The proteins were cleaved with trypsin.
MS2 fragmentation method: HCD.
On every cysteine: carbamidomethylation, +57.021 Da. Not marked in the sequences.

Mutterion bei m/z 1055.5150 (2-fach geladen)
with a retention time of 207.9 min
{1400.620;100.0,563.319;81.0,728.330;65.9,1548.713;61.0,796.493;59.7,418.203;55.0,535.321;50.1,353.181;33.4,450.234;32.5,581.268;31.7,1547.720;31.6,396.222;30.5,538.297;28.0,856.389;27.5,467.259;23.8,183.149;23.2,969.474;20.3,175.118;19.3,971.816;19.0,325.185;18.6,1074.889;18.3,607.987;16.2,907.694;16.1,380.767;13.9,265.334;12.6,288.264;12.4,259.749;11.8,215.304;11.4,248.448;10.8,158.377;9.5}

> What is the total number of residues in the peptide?
It contains 18 residues.

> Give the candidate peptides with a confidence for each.
[-17.0265]-QLAGPLFSENTLQFYNER (99%)

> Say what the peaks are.
| m/z | ion |
|---|---|
| 175.118 | y1+ |
| 418.203 | y3+ |
| 581.268 | y4+ |
| 728.330 | y5+ |
| 856.389 | y6+ |
| 969.474 | y7+ |
| 1400.620 | y11+ |
| 1547.720 | y12+ |
| 353.181 | b4+ |
| 450.234 | b5+ |
| 563.319 | b6+ |
| 325.185 | a4+ |
| 535.321 | a6+ |

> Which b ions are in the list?
b4, b5 and b6.

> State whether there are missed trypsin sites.
None.

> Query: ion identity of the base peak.
Assignment for m/z 1400.620: y11+, i.e. the last 11 residues (SENTLQFYNER), charge 1+.

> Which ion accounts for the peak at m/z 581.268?
You are looking at y4+ at m/z 581.268, which corresponds to the last 4 residues (YNER), charge 1+.